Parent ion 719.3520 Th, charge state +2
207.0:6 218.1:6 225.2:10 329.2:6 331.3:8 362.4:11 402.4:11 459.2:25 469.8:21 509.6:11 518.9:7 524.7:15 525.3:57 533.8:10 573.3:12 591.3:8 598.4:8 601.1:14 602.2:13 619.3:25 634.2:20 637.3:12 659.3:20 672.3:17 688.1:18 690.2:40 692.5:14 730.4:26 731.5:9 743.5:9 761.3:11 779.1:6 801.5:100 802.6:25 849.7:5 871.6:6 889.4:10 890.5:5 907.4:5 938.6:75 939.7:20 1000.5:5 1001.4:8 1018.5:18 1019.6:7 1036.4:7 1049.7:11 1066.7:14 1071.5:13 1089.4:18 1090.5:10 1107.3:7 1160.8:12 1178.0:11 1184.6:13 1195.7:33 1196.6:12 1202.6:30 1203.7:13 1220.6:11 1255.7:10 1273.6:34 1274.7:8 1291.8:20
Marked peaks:
- y2 +AK, 218.1
- y3 +L, 331.3
- y4 +A, 402.4
- y6 +QE, 659.3
- y7 +A, 730.4
- y8 +A, 801.5
- y9 +H, 938.6
- y9²⁺, 469.8
- y10 +Q, 1066.7
- y10²⁺, 533.8
- y11 +E, 1195.7
- y11²⁺, 598.4
- y12²⁺ +A, 634.2
- b5, 637.3
- b8 +AAQ, 907.4
- b9 +E, 1036.4
- b9²⁺, 518.9
- b11 +AL, 1220.6
- b12 +A, 1291.8
- y10-NH3, 1049.7
- b2-H2O, 225.2
- b5-H2O, 619.3
- b6-H2O, 690.2
- b7-H2O, 761.3
- b8-H2O, 889.4
- b9-H2O, 1018.5
- b10-H2O, 1089.4
- b11-H2O, 1202.6
- b12-H2O, 1273.6
- y7 iso1, 731.5
- y8 iso1, 802.6
- y9 iso1, 939.7
- y11 iso1, 1196.6
- b11-H2O iso1, 1203.7
- b12-H2O iso1, 1274.7
Peptide: (+42.01)-EAEQHAAQEALAK, probability 0.80
Measured neutral mass: 1436.689 Da

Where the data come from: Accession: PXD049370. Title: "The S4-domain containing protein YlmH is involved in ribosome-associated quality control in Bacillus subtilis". This sample is of Bacillus subtilis subsp. subtilis str. 168 origin. Conditions of this sample: strain: 168; material: cells; medium: LB; extract: anti-FLAG affinity pull-down, in-gel tryptic digest. Proteins were proteolysed with trypsin. Instrument of acquisition: Q Exactive Plus. The fragment scans are low resolution (about ±0.5 m/z).